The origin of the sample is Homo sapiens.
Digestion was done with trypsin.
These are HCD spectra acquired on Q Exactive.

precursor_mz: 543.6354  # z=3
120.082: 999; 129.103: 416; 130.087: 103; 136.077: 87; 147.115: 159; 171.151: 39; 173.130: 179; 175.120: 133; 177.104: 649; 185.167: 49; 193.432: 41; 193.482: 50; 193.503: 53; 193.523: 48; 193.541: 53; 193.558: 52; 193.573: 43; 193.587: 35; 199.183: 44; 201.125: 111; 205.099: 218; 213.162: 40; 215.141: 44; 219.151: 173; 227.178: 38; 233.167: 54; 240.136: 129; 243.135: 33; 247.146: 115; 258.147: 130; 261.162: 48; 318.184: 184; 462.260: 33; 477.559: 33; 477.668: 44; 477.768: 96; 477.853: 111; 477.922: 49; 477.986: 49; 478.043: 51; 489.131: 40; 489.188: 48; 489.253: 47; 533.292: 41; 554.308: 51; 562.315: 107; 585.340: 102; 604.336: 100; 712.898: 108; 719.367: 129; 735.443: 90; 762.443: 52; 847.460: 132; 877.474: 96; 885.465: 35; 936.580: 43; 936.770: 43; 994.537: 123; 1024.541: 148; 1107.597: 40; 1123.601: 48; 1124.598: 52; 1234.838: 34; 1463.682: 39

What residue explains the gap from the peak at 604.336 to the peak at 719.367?
Subtraction gives 115.031, which matches the residue mass of aspartate (D) (115.027).

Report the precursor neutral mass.
That works out to 1627.884 Da: (m/z − 1.00728) × 3.

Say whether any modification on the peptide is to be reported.
No modifications to list.

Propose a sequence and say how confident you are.
GFGFILFKDAASVEK (99%)

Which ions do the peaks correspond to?
| m/z | ion |
|---|---|
| 120.082 | F immonium |
| 177.104 | a2 |
| 129.103 | y1-H2O |
| 205.099 | b2 |
| 318.184 | int. GFI |
| 147.115 | y1 |
| 847.460 | y8 |
| 258.147 | y2-H2O |
| 719.367 | y7 |
| 994.537 | y9 |
| 712.898 | y13 2+ |
| 130.087 | y1-NH3 |
| 604.336 | y6 |
| 233.167 | int. FI-CO |
| 554.308 | y10 2+ |
| 261.162 | int. FI |
| 489.253 | y9-NH3 2+ |
| 199.183 | int. IL-CO |
| 533.292 | y5 |
| 227.178 | int. IL |
| 462.260 | y4 |

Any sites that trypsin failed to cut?
Count: 1. Location: after K8.

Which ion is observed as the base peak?
The ion F immonium accounts for m/z 120.082: the immonium ion of phenylalanine.